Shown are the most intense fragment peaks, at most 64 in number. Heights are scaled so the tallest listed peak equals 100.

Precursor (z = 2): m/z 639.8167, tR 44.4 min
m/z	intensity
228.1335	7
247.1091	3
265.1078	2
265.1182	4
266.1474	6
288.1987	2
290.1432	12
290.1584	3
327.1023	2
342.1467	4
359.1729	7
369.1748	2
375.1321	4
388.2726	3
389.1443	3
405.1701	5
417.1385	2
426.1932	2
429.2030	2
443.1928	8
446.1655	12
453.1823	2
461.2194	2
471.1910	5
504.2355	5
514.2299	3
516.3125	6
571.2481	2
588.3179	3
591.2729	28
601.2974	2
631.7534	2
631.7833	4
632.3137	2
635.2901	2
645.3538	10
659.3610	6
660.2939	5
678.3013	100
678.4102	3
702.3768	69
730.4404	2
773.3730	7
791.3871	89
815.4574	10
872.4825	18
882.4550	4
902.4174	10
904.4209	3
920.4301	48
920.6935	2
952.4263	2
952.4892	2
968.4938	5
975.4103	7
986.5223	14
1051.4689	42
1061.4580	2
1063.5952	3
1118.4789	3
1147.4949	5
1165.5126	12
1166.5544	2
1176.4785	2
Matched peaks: 265.12 a2, 288.20 y2, 389.14 b3-18, 446.17 b4-18, 516.31 y4, 645.35 y5, 702.38 y6, 815.46 y7, 872.48 y8, 986.52 y9
Possible identities:
  EYNGLGEEVIR, probability 0.99
Modified residues: none
Intensity explained: 23%
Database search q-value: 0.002
Source protein: Cystein proteinase inhibitor protein salarin (CATK, B5X425)
Observed mass: 1277.619 Da
Residues the ladder does not order: E1-Y2, E8-V9, I10-R11
Looks chimeric with: LNMELSSVDDR [z=2] - 228.13 b2, 290.14 y2, 359.17 b3, 405.17 y3, 504.24 y4, 591.27 y5, 601.30 b5, 678.30 y6, 791.39 y7, 920.43 y8, 1051.47 y9, 1165.51 y10

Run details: Protease used: trypsin. Instrument: timsTOF Pro.